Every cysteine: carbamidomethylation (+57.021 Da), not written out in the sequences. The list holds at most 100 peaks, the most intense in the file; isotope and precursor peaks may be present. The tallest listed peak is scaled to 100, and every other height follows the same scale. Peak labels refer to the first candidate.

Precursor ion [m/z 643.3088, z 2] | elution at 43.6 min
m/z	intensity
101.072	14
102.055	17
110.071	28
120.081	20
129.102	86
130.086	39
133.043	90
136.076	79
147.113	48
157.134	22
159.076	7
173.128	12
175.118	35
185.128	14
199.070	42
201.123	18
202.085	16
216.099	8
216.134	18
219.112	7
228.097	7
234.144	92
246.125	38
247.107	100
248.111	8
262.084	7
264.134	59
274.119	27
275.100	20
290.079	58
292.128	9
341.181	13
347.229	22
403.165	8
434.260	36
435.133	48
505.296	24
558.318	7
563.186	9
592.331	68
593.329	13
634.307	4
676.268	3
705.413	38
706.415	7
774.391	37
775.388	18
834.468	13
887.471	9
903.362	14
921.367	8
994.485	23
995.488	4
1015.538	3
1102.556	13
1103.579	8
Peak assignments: 147.113 is y1 +K, 234.144 is y2 +S, 347.229 is y3 +L, 434.260 is y4 +S, 505.296 is y5 +A, 592.331 is y6 +S, 705.413 is y7 +L, 994.485 is y9 +CE, 292.128 is b2 +QY, 129.102 is y1-H2O, 130.086 is y1-NH3, 216.134 is y2-H2O, 274.119 is b2-H2O, 275.100 is b2-NH3, 435.133 is b3-NH3, 563.186 is b4-H2O, 676.268 is b5-H2O, 921.367 is b8-H2O, 101.072 is a1, 264.134 is a2, 634.307 is prec-H2O++, 159.076 is int. SA, 173.128 is int. LS-CO, 201.123 is int. LS, 262.084 is int. CE-CO, 290.079 is int. CE, 403.165 is int. CEL, 102.055 is E immonium, 133.043 is C(cam) immonium, 136.076 is Y immonium, 593.329 is y6 13C, 706.415 is y7 13C, 995.488 is y9 13C
Candidates:
  QYCELSASLSK | confident, 99%
PTMs: only the fixed ones
Monoisotopic mass: 1284.6020 Da
Mass error: +0.8 ppm
Order not shown by the fragments: Q1-Y2, C3-E4

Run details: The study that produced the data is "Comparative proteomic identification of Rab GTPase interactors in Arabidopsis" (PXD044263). Taxon: Arabidopsis thaliana. Recorded for this sample: strain: Col-0; material: roots; treatment: naphthyl acetic acid; dose: 5 µM; time: 3 days after treatment (17 days growth); medium: 0.3x Murashige and Skoog, 1% sucrose, liquid; extract: anti-GFP co-immunoprecipitation of crosslinked microsomes. Proteolytic enzyme: trypsin. Mass spectrometer used: Q Exactive.